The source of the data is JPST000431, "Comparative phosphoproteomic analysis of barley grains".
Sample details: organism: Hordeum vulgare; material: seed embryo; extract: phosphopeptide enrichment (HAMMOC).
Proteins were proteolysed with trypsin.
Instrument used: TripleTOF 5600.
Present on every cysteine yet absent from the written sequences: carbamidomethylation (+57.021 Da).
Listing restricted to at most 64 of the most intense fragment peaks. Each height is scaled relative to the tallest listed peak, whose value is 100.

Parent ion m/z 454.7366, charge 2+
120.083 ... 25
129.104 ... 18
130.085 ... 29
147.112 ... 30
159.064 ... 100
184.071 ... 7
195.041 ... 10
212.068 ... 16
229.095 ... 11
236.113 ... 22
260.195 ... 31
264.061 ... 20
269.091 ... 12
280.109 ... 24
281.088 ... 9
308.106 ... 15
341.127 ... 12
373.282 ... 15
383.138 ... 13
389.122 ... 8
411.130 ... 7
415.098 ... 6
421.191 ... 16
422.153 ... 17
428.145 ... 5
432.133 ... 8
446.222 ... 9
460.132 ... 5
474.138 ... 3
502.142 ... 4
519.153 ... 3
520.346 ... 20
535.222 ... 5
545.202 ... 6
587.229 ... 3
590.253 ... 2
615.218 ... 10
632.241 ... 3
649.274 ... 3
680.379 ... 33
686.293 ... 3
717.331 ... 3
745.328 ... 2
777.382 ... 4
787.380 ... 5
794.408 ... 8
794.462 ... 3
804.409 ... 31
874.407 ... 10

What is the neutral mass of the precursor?
Neutral mass = 2 × (m/z − 1.00728) = 907.459 Da.

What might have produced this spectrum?
NNCFLIK
Match probability: 99%

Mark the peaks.
120.083 (Imm-F) | 130.085 (y1-NH3+) | 147.112 (y1+) | 212.068 (b2-NH3+) | 229.095 (b2+) | 260.195 (y2+) | 373.282 (y3+) | 389.122 (b3+) | 421.191 (int. CFL) | 446.222 (precursor-NH3++) | 520.346 (y4+) | 632.241 (b5-NH3+) | 649.274 (b5+) | 680.379 (y5+) | 745.328 (b6-NH3+) | 777.382 (y6-NH3+) | 794.408 (y6+)

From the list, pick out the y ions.
y1, y2, y3, y4, y5 and y6.

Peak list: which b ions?
b2, b3 and b5.

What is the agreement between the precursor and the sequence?
By calculation the m/z is 454.7366, which means an error of +0.1 ppm.